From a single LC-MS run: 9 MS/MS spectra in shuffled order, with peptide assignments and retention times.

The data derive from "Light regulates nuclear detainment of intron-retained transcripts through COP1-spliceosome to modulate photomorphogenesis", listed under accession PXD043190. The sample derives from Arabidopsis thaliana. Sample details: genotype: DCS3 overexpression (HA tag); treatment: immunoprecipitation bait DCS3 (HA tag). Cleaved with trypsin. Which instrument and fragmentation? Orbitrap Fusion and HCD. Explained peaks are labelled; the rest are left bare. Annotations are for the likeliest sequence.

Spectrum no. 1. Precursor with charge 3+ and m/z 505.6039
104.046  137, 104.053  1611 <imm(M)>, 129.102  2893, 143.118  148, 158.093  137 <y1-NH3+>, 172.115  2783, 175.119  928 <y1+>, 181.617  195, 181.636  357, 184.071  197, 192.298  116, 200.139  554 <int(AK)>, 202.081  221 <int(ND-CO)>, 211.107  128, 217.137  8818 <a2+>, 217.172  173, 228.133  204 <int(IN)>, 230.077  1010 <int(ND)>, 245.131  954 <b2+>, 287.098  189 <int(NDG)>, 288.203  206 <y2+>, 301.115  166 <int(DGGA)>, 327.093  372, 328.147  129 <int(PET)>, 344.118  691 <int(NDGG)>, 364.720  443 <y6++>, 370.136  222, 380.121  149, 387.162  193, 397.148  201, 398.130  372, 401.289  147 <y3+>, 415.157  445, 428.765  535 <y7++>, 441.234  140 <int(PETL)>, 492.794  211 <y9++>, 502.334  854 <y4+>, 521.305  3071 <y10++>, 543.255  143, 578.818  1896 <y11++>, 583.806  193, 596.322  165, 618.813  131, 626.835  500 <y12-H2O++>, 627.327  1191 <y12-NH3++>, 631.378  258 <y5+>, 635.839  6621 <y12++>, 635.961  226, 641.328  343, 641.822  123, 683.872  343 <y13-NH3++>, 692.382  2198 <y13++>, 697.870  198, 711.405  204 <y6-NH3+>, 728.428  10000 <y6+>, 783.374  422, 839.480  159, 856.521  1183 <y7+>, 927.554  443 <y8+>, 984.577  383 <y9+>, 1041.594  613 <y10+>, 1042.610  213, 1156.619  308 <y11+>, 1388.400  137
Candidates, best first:
  MINDGGAKPETLLR | 99%
Elution time: 50.5 minutes

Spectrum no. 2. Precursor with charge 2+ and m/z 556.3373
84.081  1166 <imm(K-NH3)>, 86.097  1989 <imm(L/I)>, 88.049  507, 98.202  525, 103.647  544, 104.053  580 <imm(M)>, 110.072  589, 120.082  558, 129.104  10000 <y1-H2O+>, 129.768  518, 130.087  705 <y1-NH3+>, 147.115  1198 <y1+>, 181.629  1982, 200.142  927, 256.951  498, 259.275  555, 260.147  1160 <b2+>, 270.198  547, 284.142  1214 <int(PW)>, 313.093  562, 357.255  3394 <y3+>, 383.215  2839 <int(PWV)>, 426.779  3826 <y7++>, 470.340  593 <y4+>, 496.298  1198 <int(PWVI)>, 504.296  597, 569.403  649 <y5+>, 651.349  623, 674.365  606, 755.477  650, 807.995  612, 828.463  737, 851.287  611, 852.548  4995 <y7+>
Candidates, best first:
  MKPWVIPIK | 99%
Elution time: 70.5 minutes

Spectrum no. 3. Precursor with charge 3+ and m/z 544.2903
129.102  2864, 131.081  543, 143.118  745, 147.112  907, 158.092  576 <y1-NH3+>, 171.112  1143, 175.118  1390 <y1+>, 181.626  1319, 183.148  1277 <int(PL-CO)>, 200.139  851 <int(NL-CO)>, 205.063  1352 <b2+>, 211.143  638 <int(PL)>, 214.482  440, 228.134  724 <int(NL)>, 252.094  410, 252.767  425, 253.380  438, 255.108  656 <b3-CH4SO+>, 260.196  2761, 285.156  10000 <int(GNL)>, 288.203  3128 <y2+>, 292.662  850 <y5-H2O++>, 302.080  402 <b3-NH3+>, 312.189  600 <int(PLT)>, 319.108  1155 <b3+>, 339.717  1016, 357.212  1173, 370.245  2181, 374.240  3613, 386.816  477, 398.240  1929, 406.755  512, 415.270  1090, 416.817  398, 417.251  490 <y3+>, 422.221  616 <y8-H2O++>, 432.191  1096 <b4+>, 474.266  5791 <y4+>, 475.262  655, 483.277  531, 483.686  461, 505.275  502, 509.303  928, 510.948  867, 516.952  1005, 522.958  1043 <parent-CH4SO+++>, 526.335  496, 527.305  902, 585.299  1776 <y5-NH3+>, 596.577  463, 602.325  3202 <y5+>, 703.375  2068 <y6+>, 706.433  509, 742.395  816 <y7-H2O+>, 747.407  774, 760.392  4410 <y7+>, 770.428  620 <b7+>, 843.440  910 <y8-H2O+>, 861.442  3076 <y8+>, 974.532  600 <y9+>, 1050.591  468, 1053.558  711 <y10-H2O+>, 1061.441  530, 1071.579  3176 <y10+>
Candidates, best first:
  M[+15.9949]GNLKPLTGTQGEIR | 99%
Elution time: 39.0 minutes

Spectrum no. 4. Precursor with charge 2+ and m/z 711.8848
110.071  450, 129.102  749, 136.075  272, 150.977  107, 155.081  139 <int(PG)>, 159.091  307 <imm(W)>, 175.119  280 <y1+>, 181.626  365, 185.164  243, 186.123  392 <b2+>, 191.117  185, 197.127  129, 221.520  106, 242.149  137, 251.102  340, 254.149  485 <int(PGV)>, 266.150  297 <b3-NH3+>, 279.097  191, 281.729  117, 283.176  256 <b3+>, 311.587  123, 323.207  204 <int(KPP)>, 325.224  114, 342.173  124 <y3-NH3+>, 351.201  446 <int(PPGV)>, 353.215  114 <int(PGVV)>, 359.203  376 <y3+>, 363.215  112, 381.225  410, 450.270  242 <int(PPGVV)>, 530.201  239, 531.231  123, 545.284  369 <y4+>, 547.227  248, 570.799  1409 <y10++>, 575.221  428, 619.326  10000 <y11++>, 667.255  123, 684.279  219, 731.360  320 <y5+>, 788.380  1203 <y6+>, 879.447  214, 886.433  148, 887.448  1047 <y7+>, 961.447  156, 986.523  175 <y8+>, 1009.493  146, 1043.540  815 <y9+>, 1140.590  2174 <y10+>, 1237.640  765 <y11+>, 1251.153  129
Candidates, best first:
  GKPPGVVGWWPSR | 99%
Elution time: 70.7 minutes

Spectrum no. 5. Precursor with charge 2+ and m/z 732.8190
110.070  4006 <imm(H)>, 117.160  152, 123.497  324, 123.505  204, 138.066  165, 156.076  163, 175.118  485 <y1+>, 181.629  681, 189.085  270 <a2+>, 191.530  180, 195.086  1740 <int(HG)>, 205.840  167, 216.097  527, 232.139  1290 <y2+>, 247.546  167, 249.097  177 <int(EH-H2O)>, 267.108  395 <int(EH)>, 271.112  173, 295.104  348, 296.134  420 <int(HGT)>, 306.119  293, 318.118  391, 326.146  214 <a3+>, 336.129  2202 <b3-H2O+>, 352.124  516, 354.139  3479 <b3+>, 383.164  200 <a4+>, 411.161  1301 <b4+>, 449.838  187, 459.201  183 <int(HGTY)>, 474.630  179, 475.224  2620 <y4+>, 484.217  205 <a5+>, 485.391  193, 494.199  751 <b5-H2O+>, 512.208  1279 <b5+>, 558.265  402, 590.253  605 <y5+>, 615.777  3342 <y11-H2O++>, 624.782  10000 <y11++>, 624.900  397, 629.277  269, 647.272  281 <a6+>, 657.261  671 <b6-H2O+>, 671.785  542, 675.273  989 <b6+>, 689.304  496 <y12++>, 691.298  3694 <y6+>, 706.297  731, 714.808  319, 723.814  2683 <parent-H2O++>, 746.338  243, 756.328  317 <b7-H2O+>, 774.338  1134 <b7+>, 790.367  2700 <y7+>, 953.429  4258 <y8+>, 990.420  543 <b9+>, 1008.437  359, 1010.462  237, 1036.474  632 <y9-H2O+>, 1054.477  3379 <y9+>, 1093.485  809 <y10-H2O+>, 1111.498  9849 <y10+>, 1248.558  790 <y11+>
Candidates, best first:
  SEHGTYVTDNEGR | 99%
Elution time: 17.4 minutes

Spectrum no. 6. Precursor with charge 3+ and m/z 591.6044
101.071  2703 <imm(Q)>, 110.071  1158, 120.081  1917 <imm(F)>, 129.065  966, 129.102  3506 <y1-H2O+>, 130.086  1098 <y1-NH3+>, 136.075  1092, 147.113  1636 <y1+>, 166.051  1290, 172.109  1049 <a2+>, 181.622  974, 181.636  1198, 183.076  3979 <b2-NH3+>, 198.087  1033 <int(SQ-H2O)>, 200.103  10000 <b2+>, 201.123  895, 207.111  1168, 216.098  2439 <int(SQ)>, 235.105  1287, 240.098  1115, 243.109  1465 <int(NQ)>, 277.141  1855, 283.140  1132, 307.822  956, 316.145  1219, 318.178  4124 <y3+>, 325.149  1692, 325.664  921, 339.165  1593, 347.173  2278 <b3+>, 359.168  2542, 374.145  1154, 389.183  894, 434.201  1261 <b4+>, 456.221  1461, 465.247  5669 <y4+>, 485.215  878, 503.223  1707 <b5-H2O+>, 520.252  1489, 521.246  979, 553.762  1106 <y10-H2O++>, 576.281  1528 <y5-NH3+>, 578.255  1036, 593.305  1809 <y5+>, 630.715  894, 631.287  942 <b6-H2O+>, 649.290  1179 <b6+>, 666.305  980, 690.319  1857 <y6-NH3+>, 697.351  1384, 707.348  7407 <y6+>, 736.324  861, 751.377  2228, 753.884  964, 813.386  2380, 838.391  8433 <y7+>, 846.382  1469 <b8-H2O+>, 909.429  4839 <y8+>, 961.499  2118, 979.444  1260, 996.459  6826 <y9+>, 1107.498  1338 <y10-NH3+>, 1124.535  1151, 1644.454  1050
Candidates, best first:
  AQFSSQQSAMNQFGNK | 99%
Elution time: 49.6 minutes

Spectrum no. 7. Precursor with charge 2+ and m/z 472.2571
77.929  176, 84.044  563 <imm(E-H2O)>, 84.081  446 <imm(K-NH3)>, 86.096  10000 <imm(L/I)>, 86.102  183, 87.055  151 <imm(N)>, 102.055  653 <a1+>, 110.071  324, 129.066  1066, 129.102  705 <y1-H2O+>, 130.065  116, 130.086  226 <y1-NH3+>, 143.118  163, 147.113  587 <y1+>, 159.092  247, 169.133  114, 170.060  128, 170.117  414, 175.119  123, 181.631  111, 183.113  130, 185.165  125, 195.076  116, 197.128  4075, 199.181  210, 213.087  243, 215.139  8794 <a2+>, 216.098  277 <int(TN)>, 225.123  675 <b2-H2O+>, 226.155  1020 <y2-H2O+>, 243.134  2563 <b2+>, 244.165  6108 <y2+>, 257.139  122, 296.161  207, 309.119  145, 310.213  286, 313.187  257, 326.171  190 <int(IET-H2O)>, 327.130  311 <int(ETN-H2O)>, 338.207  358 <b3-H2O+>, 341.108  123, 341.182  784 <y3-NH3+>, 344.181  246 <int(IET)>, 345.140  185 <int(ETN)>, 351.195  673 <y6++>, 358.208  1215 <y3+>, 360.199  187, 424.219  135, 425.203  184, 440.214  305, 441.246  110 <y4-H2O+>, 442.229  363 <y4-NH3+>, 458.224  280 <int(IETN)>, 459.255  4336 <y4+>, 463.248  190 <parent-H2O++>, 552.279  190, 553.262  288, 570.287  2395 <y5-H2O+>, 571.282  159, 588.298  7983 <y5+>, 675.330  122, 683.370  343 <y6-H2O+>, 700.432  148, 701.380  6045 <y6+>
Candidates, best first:
  EIIETNPK | 99%
Elution time: 24.2 minutes

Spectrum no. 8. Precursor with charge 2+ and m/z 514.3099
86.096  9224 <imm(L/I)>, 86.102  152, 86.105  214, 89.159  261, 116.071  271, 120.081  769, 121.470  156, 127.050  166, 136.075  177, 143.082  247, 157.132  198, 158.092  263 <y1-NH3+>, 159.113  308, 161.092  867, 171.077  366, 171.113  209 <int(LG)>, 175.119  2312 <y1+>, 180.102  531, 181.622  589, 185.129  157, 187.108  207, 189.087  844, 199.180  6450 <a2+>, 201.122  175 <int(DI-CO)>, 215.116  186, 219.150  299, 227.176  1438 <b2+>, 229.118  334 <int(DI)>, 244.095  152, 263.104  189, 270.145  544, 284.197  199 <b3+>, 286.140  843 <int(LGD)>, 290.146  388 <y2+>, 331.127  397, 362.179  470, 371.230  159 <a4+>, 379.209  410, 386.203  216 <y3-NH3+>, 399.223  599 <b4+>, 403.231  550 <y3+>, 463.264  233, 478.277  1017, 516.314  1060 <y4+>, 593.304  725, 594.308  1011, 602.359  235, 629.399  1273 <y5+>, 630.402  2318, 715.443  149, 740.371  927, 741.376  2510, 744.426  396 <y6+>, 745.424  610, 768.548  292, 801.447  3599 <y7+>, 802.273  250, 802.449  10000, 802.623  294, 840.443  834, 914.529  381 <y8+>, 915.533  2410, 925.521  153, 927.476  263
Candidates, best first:
  LLGDILLDR | 99%
Elution time: 92.5 minutes

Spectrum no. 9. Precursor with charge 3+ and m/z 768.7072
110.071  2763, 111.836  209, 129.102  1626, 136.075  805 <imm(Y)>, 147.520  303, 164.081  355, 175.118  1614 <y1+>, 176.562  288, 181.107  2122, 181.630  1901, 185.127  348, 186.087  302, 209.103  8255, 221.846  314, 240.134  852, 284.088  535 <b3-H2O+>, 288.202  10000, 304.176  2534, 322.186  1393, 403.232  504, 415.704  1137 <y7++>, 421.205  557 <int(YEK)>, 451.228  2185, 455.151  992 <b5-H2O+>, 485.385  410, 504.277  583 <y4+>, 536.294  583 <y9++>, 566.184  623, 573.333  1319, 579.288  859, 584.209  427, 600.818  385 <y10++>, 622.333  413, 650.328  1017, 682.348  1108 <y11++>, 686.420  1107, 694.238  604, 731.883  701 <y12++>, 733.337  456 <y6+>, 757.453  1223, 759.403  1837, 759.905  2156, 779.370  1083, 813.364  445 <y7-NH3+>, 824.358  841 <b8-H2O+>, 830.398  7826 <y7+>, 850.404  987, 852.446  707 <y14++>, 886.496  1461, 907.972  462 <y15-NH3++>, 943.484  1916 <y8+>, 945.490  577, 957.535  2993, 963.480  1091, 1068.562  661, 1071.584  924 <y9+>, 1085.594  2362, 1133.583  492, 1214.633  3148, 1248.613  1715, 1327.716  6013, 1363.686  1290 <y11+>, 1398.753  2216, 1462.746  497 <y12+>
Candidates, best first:
  EGDNGQQLVYEKLPNDISER | 99%
Probably mixed in: HALEQAEALGIDIR (2+), giving b2+ 209.103, y2+ 288.202, b3+ 322.186, y3+ 403.232, b4+ 451.228, y5+ 573.333, b5+ 579.288, b6+ 650.328, y6+ 686.420, y7+ 757.453, b7+ 779.370, b8+ 850.404, y8+ 886.496, y9+ 957.535, y10+ 1085.594, y11+ 1214.633, b12+ 1248.613, y12+ 1327.716, y13+ 1398.753
Elution time: 71.1 minutes